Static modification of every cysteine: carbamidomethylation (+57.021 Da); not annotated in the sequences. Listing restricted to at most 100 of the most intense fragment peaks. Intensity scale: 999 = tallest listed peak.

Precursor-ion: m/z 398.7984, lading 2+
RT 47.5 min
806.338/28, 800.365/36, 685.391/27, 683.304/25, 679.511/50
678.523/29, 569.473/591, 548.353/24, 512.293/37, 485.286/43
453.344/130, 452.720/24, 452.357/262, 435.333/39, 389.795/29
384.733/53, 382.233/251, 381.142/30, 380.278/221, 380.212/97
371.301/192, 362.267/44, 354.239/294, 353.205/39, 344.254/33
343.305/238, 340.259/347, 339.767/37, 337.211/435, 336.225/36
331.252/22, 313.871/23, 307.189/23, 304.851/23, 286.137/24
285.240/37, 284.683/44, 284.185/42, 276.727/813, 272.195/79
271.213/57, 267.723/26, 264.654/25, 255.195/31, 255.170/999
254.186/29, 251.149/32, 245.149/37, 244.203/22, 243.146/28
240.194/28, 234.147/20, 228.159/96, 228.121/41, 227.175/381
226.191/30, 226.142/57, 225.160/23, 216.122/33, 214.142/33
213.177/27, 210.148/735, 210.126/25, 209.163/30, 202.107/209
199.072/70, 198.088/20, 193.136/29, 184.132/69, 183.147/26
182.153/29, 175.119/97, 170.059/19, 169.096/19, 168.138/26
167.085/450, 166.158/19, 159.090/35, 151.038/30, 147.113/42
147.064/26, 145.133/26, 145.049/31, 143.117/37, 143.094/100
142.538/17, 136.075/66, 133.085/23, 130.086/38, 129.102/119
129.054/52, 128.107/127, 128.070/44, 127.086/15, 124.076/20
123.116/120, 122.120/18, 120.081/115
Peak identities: none made
Match: none found
Observed mass: 795.582 Da

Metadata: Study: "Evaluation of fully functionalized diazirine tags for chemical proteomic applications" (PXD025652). The sample analysed here came from Homo sapiens. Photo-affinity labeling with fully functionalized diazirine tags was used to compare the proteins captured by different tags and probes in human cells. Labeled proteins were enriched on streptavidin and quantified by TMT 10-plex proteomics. Digestion was done with trypsin. Which instrument and fragmentation? Orbitrap Fusion Lumos and HCD.